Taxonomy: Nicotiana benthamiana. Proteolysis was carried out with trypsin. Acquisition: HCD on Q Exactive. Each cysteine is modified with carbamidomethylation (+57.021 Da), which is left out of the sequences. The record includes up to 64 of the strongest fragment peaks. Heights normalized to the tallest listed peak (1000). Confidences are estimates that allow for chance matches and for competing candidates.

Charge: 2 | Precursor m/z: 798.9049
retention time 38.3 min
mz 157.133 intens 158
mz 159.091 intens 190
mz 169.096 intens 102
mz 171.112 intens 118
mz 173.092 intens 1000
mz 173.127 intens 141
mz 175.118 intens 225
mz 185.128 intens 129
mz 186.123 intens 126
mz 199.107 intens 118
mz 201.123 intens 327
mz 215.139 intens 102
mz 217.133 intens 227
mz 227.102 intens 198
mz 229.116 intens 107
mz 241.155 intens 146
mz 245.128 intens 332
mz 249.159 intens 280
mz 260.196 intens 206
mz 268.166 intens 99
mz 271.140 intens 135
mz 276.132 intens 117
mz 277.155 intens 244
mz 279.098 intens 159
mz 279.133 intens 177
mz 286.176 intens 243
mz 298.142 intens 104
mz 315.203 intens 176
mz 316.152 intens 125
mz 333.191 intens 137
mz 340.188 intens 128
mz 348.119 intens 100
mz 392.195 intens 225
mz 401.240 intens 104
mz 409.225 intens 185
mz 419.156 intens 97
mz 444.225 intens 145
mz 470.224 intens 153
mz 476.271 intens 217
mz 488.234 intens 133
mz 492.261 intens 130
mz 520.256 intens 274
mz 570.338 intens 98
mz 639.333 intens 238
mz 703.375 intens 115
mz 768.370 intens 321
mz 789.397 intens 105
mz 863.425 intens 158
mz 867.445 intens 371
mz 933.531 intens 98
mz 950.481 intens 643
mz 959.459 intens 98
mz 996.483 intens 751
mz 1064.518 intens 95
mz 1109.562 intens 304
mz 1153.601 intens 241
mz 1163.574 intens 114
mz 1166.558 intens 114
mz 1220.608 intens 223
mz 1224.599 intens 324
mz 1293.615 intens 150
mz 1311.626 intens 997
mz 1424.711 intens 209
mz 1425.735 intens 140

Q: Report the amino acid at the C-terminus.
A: Lysine, i.e. K.

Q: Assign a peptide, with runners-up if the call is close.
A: TAISDIEVEYTDIK
Confidence in the match: 99%

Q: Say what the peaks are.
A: 260.196 [y2], 476.271 [y4], 639.333 [y5], 768.370 [y6], 867.445 [y7], 996.483 [y8], 1109.562 [y9], 1224.599 [y10], 1311.626 [y11], 1424.711 [y12], 173.092 [b2], 286.176 [b3], 488.234 [b5], 1293.615 [y11-H2O], 268.166 [b3-H2O], 470.224 [b5-H2O], 157.133 [int. AI-CO], 173.127 [int. IS-CO], 185.128 [int. AI], 201.123 [int. IS], 229.116 [int. DI], 316.152 [int. ISD]

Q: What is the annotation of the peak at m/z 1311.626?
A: That peak, m/z 1311.626, is y11: the last 11 residues (SDIEVEYTDIK), charge 1+.